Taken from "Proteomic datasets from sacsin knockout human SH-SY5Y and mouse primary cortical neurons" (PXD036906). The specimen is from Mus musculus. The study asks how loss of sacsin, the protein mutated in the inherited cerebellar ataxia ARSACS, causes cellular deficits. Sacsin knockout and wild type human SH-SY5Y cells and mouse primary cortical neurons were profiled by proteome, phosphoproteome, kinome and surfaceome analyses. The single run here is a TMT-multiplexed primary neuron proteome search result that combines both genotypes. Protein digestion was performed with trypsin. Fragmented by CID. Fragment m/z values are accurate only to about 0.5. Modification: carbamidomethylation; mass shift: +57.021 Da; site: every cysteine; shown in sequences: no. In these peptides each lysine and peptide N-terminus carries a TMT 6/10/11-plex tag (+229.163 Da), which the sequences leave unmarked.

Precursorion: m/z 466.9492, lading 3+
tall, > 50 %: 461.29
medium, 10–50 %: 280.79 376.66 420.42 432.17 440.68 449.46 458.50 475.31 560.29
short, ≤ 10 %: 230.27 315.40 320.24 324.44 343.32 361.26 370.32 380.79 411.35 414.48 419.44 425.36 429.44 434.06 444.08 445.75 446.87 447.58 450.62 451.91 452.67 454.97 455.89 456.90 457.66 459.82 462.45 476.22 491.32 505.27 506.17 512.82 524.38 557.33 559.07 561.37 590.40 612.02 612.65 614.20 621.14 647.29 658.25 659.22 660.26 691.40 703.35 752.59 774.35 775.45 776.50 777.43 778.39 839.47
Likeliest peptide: SPPQISPSK - probable
PTMs: only the fixed ones
Formula: C57[13C]8H109N13[15N]2O18
Calculated monoisotopic mass: 1397.8284 Da
Error: -1.9 ppm
Explained intensity: 50%
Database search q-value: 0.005
Protein match: BCAS3 microtubule associated cell migration factor (Bcas3, Q8CCN5)
Position in protein: 565-573
Species: Mus musculus
Measured neutral mass: 1397.826 Da
What each peak is:
precursor-18^3 461.29
b6^2 420.42
y3 560.29
b5^2 or y1 376.66
y3^2 280.79
y4^2 324.44
b2 414.48
b6 839.47
y3 iso1 561.37
b5 752.59